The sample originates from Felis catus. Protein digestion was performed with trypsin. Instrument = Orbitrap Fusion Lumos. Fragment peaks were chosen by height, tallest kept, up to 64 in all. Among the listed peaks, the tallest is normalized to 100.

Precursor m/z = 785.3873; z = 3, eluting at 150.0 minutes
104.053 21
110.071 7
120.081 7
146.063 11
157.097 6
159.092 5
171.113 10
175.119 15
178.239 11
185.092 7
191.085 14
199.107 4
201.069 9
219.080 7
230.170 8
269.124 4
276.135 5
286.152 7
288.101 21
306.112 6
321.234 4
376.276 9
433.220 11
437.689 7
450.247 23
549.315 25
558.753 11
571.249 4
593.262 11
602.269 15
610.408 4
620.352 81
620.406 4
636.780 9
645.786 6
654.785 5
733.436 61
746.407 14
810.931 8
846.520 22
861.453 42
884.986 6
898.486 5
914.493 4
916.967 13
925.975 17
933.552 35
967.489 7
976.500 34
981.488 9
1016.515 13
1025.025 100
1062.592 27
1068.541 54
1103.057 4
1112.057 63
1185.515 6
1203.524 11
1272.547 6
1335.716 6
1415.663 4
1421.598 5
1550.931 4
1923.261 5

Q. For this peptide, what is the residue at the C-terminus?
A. R, that is, arginine.

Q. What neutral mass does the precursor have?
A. Taking the proton mass 1.00728 off the m/z and then multiplying by 3 gives 2353.140 Da.

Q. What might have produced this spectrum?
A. MSSPTETERC[Carbamidomethyl]IESLIAVFQR, near certain, 99%

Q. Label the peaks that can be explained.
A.
* 104.053 = immonium M
* 120.081 = immonium F
* 157.097 = SP-CO internal
* 171.113 = AV internal
* 175.119 = y1
* 185.092 = SP internal
* 191.085 = a2
* 199.107 = PT internal
* 201.069 = b2-H2O
* 219.080 = b2
* 276.135 = FQ internal
* 286.152 = y2-NH3
* 288.101 = b3-H2O
* 306.112 = b3
* 433.220 = y3-NH3
* 450.247 = y3
* 549.315 = y4
* 620.352 = y5
* 733.436 = y6
* 746.407 = y12 2+
* 810.931 = y13 2+
* 846.520 = y7
* 861.453 = y14 2+
* 916.967 = y15-H2O 2+
* 925.975 = y15 2+
* 933.552 = y8
* 967.489 = y16-H2O 2+
* 976.500 = y16 2+
* 1016.515 = y17-NH3 2+
* 1025.025 = y17 2+
* 1062.592 = y9
* 1068.541 = y18 2+
* 1103.057 = y19-H2O 2+
* 1112.057 = y19 2+
* 1335.716 = y11
* 1421.598 = b12

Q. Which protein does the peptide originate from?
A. Protein S100 (S100A11, A0ABI7ZF55), residues 4 to 23.

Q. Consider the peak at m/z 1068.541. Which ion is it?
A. The signal at m/z 1068.541 is annotated y18 2+: the last 18 residues (SPTETERCIESLIAVFQR), charge 2+.

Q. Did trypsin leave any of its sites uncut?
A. 1, on the C-terminal side of R9.